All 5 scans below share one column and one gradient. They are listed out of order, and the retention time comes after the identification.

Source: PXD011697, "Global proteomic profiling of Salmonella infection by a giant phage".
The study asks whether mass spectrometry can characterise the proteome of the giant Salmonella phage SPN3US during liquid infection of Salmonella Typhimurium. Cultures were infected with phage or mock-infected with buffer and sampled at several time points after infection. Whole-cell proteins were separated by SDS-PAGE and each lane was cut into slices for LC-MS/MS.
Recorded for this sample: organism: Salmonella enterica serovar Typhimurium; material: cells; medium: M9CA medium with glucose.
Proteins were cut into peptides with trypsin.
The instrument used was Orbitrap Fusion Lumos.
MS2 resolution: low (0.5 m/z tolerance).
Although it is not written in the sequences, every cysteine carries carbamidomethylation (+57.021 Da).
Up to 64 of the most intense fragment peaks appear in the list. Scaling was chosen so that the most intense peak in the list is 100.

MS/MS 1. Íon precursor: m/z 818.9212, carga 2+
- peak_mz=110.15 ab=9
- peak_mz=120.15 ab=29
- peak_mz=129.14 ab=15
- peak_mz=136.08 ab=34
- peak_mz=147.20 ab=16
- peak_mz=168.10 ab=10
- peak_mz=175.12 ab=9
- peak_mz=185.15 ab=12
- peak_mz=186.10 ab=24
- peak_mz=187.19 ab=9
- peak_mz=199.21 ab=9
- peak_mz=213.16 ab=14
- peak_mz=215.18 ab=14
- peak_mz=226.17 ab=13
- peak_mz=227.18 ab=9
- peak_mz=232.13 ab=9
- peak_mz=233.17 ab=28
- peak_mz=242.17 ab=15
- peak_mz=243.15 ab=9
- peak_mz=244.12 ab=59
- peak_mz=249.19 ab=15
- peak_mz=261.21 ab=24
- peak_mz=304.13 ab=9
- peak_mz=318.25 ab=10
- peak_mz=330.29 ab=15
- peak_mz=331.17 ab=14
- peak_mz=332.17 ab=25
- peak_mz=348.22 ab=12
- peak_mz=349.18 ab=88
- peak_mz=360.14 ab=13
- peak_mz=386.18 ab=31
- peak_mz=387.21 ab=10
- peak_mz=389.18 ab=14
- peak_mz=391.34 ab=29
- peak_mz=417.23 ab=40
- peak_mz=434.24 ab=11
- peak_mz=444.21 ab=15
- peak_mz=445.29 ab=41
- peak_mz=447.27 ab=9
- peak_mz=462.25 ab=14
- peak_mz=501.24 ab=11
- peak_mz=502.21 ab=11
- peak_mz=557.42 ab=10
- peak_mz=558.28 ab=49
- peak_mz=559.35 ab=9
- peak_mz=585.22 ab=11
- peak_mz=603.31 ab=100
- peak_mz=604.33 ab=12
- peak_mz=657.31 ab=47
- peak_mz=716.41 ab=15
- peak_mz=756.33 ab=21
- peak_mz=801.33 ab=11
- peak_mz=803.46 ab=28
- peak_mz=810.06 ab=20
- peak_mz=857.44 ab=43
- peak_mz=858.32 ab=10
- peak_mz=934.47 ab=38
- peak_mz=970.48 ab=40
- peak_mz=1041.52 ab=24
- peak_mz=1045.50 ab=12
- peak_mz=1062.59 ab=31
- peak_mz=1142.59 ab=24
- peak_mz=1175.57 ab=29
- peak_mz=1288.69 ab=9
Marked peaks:
- y(1), 147.20
- y(2), 244.12
- y(3), 391.34
- y(5), 603.31
- y(6), 716.41
- y(7), 803.46
- y(8), 934.47
- y(9), 1062.59
- y(10), 1175.57
- y(11), 1288.69
- b(2), 186.10
- b(3), 349.18
- b(4), 462.25
- y(1)-H2O, 129.14
- y(2)-H2O, 226.17
- y(9)-NH3, 1045.50
- b(2)-H2O, 168.10
- b(3)-NH3, 332.17
- b(4)-H2O, 444.21
- b(4)-NH3, 445.29
- b(5)-NH3, 558.28
- a(4), 434.24
- precursor-H2O(2+), 810.06
- imm(F), 120.15
- imm(Y), 136.08
- b(5)-NH3 isotope, 559.35
- y(5) isotope, 604.33
Leading candidate: QGYILQMSLPDFPK 99%
Eluted at 90.7 min

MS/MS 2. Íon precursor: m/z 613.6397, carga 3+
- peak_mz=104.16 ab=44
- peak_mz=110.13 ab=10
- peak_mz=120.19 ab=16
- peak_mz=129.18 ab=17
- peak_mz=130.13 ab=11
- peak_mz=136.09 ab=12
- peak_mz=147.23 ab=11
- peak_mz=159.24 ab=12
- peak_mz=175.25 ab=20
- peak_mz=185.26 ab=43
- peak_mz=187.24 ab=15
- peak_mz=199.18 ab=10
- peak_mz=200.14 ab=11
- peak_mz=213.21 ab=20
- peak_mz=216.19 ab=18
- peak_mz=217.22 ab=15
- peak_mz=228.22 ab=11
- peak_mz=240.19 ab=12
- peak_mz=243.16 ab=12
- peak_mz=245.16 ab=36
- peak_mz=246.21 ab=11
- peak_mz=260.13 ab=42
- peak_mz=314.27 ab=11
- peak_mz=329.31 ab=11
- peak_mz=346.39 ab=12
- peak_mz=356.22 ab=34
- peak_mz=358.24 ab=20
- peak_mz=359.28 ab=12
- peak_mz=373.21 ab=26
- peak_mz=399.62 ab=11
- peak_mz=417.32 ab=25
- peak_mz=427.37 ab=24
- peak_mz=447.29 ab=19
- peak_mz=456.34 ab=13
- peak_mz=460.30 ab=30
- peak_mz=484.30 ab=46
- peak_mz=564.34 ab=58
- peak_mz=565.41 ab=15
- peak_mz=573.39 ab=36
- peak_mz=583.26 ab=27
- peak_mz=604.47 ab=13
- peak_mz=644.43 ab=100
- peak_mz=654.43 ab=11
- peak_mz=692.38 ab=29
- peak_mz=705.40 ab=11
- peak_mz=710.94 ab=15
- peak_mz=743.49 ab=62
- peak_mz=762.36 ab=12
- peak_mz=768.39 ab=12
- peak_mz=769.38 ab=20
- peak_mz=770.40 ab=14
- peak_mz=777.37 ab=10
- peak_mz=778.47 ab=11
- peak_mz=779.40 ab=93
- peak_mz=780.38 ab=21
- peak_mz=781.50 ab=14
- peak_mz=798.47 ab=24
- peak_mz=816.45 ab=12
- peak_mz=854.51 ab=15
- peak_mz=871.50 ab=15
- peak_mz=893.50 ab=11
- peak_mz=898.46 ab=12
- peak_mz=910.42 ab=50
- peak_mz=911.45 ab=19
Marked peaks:
- y(1), 175.25
- y(3), 417.32
- y(4), 564.34
- y(5), 692.38
- y(6), 779.40
- y(7), 910.42
- b(2), 213.21
- b(6), 644.43
- b(8), 816.45
- y(6)-NH3, 762.36
- b(8)-H2O, 798.47
- a(2), 185.26
- imm(M), 104.16
- imm(F), 120.19
- y(4) isotope, 565.41
- y(6) isotope, 780.38
- y(7) isotope, 911.45
Leading candidate: VLNTESATLMSQFNQR 99%
Eluted at 69.7 min

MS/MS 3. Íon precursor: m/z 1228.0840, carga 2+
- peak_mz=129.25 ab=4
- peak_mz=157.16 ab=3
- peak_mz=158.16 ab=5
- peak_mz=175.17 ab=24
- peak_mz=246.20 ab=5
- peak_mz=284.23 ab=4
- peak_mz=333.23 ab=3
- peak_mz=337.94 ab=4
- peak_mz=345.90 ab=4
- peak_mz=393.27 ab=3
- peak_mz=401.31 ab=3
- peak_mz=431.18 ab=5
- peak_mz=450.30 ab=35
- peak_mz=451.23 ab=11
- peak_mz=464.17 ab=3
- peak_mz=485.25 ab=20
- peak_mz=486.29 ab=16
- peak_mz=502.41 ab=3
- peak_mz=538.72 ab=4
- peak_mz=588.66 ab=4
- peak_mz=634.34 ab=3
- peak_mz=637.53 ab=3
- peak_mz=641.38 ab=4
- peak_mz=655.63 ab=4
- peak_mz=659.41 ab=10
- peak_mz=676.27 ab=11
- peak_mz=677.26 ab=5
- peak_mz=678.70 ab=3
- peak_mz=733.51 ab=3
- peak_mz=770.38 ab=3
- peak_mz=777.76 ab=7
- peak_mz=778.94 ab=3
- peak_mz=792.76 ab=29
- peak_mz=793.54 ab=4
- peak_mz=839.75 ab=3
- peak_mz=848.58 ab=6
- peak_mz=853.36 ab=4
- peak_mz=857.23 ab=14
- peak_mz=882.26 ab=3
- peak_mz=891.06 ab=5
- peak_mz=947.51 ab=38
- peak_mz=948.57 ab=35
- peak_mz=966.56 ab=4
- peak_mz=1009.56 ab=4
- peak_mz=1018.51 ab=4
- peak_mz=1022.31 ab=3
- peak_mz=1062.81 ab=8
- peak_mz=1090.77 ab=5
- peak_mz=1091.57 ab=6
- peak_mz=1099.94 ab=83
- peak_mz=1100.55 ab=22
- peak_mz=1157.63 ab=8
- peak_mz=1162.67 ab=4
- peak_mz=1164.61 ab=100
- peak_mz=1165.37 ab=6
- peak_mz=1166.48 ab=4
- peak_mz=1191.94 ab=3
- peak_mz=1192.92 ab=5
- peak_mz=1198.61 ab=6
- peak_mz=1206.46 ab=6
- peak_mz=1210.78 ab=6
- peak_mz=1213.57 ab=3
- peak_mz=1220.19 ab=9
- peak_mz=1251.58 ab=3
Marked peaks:
- y(1), 175.17
- y(2), 246.20
- y(3), 393.27
- y(4), 450.30
- y(6), 676.27
- y(8), 848.58
- y(9), 947.51
- y(14)(2+), 792.76
- y(15)(2+), 857.23
- y(19)(2+), 1099.94
- b(9), 1009.56
- y(1)-H2O, 157.16
- y(1)-NH3, 158.16
- y(6)-NH3, 659.41
- y(4) isotope, 451.23
- y(6) isotope, 677.26
Leading candidate: AADGLWEEHRVEDVATPEGFAR 99%
Eluted at 66.7 min

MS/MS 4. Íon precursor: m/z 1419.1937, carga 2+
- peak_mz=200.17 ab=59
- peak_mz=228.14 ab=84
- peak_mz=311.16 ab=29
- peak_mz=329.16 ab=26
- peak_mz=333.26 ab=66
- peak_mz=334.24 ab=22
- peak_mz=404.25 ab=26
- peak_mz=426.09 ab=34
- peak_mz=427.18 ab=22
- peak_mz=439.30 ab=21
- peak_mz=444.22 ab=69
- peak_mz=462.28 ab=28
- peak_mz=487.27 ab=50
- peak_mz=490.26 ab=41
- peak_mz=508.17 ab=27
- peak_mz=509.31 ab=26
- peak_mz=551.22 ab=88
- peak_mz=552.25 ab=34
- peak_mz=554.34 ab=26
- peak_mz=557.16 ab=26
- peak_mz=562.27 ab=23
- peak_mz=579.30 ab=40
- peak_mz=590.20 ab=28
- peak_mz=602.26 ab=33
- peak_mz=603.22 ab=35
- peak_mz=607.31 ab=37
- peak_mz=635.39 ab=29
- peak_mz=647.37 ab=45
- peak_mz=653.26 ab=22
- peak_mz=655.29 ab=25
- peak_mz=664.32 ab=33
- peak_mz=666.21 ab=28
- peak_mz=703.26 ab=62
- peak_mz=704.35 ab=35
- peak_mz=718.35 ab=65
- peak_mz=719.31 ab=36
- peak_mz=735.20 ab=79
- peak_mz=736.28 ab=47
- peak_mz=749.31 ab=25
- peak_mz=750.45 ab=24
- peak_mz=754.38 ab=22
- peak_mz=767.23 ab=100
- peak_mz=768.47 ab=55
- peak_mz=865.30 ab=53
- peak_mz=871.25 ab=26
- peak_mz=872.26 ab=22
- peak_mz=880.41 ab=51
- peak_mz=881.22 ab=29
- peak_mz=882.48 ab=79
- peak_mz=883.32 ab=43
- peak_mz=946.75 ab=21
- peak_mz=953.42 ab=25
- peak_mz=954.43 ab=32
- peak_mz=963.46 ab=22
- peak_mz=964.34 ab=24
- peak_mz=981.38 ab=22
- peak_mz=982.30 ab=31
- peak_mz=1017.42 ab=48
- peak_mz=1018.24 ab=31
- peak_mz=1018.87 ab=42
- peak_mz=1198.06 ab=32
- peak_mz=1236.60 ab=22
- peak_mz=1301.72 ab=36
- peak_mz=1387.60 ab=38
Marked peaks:
- y(2), 333.26
- y(3), 404.25
- y(4), 551.22
- y(5), 666.21
- y(6), 767.23
- y(7), 880.41
- y(8), 1017.42
- y(22)(2+), 1198.06
- b(2), 228.14
- b(3), 329.16
- b(4), 444.22
- b(5), 607.31
- b(6), 664.32
- b(7), 735.20
- b(8), 882.48
- b(9), 981.38
- y(6)-H2O, 749.31
- b(3)-H2O, 311.16
- b(5)-NH3, 590.20
- b(9)-H2O, 963.46
- b(9)-NH3, 964.34
- a(2), 200.17
- a(5), 579.30
- a(9), 953.42
- y(4) isotope, 552.25
- b(7) isotope, 736.28
- y(7) isotope, 881.22
- b(8) isotope, 883.32
- y(8) isotope, 1018.24
Leading candidate: NLTDYGAFVDLGGVDGLLHITDM[Oxidation]AWK 99%
Eluted at 115.5 min

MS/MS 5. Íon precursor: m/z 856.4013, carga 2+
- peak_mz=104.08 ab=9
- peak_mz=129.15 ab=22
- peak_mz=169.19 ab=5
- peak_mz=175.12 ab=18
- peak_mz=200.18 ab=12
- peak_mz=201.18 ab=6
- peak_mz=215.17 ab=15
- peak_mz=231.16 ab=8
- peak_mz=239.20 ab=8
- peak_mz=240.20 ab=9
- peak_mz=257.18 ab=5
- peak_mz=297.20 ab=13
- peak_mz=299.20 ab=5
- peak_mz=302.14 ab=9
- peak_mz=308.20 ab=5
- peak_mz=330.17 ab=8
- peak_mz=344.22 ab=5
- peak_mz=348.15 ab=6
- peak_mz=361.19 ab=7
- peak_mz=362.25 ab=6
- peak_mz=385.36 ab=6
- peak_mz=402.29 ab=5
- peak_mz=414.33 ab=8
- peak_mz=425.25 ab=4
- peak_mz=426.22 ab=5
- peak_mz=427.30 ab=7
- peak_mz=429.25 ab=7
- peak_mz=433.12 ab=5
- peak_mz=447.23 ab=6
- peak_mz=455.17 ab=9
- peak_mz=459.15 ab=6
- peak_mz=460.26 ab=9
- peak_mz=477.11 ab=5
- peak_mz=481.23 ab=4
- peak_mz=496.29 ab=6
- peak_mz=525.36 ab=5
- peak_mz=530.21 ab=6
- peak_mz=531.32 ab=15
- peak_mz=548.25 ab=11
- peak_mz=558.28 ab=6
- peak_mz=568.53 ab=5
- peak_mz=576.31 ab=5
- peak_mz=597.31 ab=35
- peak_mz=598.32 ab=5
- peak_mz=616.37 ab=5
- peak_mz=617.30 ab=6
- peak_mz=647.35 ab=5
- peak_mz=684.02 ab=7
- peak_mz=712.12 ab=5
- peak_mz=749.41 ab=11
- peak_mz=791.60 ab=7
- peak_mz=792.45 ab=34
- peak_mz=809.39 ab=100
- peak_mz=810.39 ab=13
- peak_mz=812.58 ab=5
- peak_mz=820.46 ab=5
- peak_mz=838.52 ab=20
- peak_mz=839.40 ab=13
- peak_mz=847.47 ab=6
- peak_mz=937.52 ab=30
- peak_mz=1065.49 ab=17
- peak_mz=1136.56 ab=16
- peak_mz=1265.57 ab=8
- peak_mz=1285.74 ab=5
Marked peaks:
- y(1), 175.12
- y(3), 425.25
- y(4), 496.29
- y(5), 597.31
- y(7), 809.39
- y(8), 937.52
- y(9), 1065.49
- y(10), 1136.56
- y(11), 1265.57
- y(12)(2+), 684.02
- y(13)(2+), 749.41
- b(2), 215.17
- b(4), 447.23
- b(5), 576.31
- b(6), 647.35
- y(7)-NH3, 792.45
- y(8)-H2O(2+), 460.26
- b(4)-H2O, 429.25
- a(5), 548.25
- precursor-H2O(2+), 847.47
- imm(M), 104.08
- y(5) isotope, 598.32
- y(7) isotope, 810.39
Leading candidate: VDMTEAQKPDTASYR 99%
Eluted at 40.2 min